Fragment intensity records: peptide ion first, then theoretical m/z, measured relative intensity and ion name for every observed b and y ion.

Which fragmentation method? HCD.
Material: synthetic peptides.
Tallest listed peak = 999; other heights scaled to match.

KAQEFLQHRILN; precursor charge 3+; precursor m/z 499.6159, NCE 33
Masse 133.061 Int. 999 [y1]
Masse 652.389 Int. 881 [y5]
Masse 569.809 Int. 500 [b9++]
Masse 684.873 Int. 485 [y11++]
Masse 604.309 Int. 470 [b5]
Masse 515.330 Int. 426 [y4]
Masse 110.071 Int. 397 [Imm-H]
Masse 780.448 Int. 382 [y6]
Masse 326.698 Int. 338 [y5++]
Masse 457.241 Int. 323 [b4]
Masse 246.145 Int. 220 [y2]
Masse 626.352 Int. 206 [b10++]
Masse 717.393 Int. 191 [b6]
Masse 200.139 Int. 132 [b2]
Masse 520.804 Int. 132 [y8++]
Masse 649.354 Int. 132 [y10++]
Masse 585.325 Int. 118 [y9++]
Masse 682.893 Int. 118 [b11++]
Masse 893.532 Int. 103 [y7]
Masse 328.198 Int. 88 [b3]
Masse 447.269 Int. 73 [y7++]
Masse 491.759 Int. 59 [b8++]
Masse 845.452 Int. 59 [b7]
Masse 1040.600 Int. 59 [y8]
Masse 390.727 Int. 44 [y6++]
Masse 1169.643 Int. 44 [y9]
Masse 302.658 Int. 29 [b5++]

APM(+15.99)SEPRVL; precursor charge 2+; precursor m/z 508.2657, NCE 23
Masse 472.747 Int. 999 [y8++]
Masse 484.324 Int. 270 [y4]
Masse 700.399 Int. 160 [y6]
Masse 424.221 Int. 130 [y7++]
Masse 847.434 Int. 130 [y7]
Masse 532.207 Int. 110 [b5]
Masse 169.097 Int. 60 [b2]
Masse 442.718 Int. 50 [b8++]
Masse 613.367 Int. 40 [y5]
Masse 316.133 Int. 30 [b3]
Masse 403.165 Int. 20 [b4]
Masse 393.184 Int. 10 [b7++]

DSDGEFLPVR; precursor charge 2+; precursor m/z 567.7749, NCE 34
Masse 371.240 Int. 999 [y3]
Masse 631.393 Int. 909 [y5]
Masse 175.119 Int. 539 [y1]
Masse 484.324 Int. 460 [y4]
Masse 817.457 Int. 450 [y7]
Masse 932.484 Int. 330 [y8]
Masse 203.066 Int. 240 [b2]
Masse 760.435 Int. 200 [y6]
Masse 318.093 Int. 120 [b3]
Masse 504.157 Int. 80 [b5]
Masse 375.115 Int. 70 [b4]
Masse 274.187 Int. 40 [y2]
Masse 651.226 Int. 40 [b6]
Masse 1019.516 Int. 40 [y9]